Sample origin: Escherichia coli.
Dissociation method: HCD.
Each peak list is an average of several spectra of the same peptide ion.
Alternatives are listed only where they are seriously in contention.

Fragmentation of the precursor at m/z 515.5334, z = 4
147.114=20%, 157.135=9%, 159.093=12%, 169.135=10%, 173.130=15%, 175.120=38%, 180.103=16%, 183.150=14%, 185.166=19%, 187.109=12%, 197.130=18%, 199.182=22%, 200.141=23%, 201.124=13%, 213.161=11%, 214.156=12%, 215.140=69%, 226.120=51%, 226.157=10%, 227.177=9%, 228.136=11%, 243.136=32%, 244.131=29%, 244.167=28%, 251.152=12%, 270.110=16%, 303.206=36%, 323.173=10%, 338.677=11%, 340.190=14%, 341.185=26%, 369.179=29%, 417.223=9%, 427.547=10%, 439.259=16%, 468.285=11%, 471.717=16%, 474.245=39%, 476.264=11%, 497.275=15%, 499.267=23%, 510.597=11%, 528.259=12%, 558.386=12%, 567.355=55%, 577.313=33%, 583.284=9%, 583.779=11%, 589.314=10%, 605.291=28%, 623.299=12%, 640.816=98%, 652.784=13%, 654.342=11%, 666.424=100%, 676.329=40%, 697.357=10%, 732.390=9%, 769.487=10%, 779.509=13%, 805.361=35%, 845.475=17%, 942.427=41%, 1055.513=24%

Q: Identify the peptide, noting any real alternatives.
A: {"KPLEVVLPQLHEAMGGQGR": 0.99}

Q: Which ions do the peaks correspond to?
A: y1 = 175.120; int. VL-28 = 185.166; int. VL = 213.161; int. LE-28 = 215.140; int. PQ = 226.120; b2 = 226.157; int. LE = 243.136; int. LH = 251.152; int. PLE = 340.190; y4 = 417.223; y12(3+) = 427.547; int. PLEV = 439.259; b4 = 468.285; y9(2+) = 471.717; y5 = 474.245; int. PQLH = 476.264; y10(2+) = 528.259; b5 = 567.355; y11-18(2+) = 583.284; y11-17(2+) = 583.779; y6 = 605.291; y12(2+) = 640.816; b6 = 666.424; y7 = 676.329; y13(2+) = 697.357; b7 = 779.509; y8 = 805.361; y9 = 942.427; y10 = 1055.513

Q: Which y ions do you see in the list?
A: y1, y4, y5, y6, y7, y8, y9, y10, y12 and y13.

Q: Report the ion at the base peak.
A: The annotation at m/z 666.424 is b6, which stands for the first 6 residues (KPLEVV), charge 1+.

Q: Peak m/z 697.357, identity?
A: For m/z 697.357, the assignment is y13(2+): the last 13 residues (LPQLHEAMGGQGR), charge 2+.